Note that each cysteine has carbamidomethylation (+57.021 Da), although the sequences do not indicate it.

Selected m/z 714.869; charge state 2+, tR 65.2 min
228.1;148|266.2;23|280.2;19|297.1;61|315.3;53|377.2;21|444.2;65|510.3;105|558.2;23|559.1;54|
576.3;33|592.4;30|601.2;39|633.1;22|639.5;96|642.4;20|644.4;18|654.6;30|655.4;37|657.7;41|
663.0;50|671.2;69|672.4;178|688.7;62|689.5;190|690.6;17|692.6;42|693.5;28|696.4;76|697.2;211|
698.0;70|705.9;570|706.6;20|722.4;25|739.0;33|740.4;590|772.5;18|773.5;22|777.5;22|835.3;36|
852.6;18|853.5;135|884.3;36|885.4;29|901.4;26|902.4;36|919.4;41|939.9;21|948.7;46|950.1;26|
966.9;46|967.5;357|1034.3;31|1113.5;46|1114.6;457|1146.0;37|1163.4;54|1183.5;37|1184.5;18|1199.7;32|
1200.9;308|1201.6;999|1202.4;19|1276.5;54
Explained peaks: y2 = 266.2, y4 = 510.3, y5 = 639.5, y6 = 740.4, y7 = 853.5, y8 = 967.5, y9 = 1114.6, y10 = 1201.6, b2 = 228.1, b3 = 315.3, b5 = 576.3, b6 = 689.5, b8 = 919.4, b10 = 1163.4, b11 = 1276.5, y3-H2O = 377.2, y6-H2O = 722.4, b3-H2O = 297.1, b4-H2O = 444.2, b6-H2O = 671.2, b6-NH3 = 672.4, b7-H2O = 772.5, b7-NH3 = 773.5, b8-H2O = 901.4, b8-NH3 = 902.4, precursor-H2O++ = 705.9, b6 M+1 = 690.6, y10 M+1 = 1202.4
Sequence: NLSFNITEDELK[Label:13C(6)] - confident, 99%
Molecular formula: C56[13C]6H99N15O23 | Calculated monoisotopic mass: 1427.7240 Da | Backbone bonds with an ion: 9 of 11 | Source protein: Nucleolin (Ncl, P09405) | Residues: 401-412 | Neutral mass: 1427.723 Da | Order not shown by the fragments: N1-L2, D9-E10

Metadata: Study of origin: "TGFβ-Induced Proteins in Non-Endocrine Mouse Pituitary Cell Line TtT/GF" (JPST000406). The sample was sourced from Mus musculus. Experimental condition: strain: TtT/GF; material: cultured cells; silac mix: vehicle (light) and SB431542 TGFβ receptor I inhibitor (heavy); fraction: fraction 2. Proteins were digested with trypsin. Instrument = LTQ Orbitrap. Fragment tolerance: 0.5 m/z.